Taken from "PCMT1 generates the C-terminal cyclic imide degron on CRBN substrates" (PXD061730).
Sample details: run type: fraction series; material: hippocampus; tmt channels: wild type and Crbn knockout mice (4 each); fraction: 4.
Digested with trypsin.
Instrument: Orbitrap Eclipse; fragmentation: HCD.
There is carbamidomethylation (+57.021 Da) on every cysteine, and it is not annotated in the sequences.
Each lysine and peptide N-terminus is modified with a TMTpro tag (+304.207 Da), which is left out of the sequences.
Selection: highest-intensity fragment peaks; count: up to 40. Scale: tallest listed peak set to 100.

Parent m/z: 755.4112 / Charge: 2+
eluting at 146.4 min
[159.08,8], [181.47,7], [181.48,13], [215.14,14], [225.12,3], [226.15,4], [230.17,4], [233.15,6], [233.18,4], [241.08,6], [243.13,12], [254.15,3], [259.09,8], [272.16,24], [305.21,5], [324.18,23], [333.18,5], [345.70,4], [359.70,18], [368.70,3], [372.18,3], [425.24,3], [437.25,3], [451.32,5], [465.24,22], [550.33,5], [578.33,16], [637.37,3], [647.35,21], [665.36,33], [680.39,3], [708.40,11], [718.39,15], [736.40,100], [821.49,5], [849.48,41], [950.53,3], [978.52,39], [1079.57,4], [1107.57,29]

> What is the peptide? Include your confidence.
CLSALEELGTL (99%)

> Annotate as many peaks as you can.
159.08 = internal SA; 215.14 = y2-H2O; 225.12 = internal LE-H2O; 233.15 = y2; 241.08 = internal EE-H2O; 243.13 = internal LE; 259.09 = internal EE; 272.16 = y3-H2O; 305.21 = whole tag; 372.18 = internal LEE; 437.25 = a1; 465.24 = b1; 550.33 = a2; 578.33 = b2; 637.37 = a3; 647.35 = b3-H2O; 665.36 = b3; 708.40 = a4; 718.39 = b4-H2O; 736.40 = b4; 821.49 = a5; 849.48 = b5; 950.53 = a6; 978.52 = b6; 1079.57 = a7; 1107.57 = b7